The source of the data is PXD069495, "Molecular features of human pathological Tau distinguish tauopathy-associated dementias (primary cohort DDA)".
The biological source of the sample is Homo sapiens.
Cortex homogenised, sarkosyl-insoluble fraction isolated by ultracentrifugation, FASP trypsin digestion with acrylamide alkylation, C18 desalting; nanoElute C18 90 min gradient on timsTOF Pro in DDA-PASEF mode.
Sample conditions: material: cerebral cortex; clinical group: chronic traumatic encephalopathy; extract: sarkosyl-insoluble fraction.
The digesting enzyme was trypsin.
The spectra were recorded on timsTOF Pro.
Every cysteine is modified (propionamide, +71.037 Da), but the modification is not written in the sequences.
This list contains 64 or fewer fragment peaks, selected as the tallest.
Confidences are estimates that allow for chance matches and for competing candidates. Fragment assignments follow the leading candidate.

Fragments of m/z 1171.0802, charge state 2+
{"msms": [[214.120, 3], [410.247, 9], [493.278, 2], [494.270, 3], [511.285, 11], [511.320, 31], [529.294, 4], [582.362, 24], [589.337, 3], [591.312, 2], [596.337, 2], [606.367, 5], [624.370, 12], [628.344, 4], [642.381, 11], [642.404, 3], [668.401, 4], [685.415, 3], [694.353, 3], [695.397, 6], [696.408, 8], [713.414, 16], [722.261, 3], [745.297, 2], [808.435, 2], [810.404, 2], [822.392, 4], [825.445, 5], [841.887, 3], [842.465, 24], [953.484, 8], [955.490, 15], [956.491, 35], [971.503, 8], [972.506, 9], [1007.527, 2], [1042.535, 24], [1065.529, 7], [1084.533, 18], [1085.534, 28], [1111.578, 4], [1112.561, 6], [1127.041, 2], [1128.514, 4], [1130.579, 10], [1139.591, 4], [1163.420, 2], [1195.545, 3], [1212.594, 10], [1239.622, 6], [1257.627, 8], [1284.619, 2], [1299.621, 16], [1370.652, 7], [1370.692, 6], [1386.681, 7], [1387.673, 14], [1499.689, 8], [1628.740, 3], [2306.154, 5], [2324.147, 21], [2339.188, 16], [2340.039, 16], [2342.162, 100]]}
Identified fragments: 511.320 (y5+), 582.362 (y6+ +A), 955.490 (y9+ +PEM[Oxidation]), 1084.533 (y10+ +E), 1212.594 (y11+ +Q), 1299.621 (y12+ +S), 1370.652 (y13+ +A), 1499.689 (y14+ +E), 1628.740 (y15+ +E), 214.120 (b2+ +NV), 529.294 (b5+ +TLT), 642.381 (b6+ +L), 713.414 (b7+ +A), 842.465 (b8+ +E), 971.503 (b9+ +E), 1042.535 (b10+ +A), 1257.627 (b12+ +SQ), 1386.681 (b13+ +E), 1195.545 (y11-NH3+), 841.887 (y16-NH3++), 410.247 (b4-H2O+), 511.285 (b5-H2O+), 624.370 (b6-H2O+), 695.397 (b7-H2O+), 825.445 (b8-NH3+), 953.484 (b9-H2O+), 1111.578 (b11-H2O+), 1112.561 (b11-NH3+), 1239.622 (b12-H2O+), 972.506 (b9+ 13C)
Peptide call: NVTLTLAEEASQEPEM[Oxidation]APLGPK
Confidence: 99%
Calculated mass: 2340.1519 Da
Matched intensity: 49%
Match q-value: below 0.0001
Source protein: Amyloid beta precursor protein binding family B member 1 (APBB1, O00213)
Measured neutral mass: 2340.146 Da
Order not shown by the fragments: N1-V2, T3-T5, P14-M16, P18-K22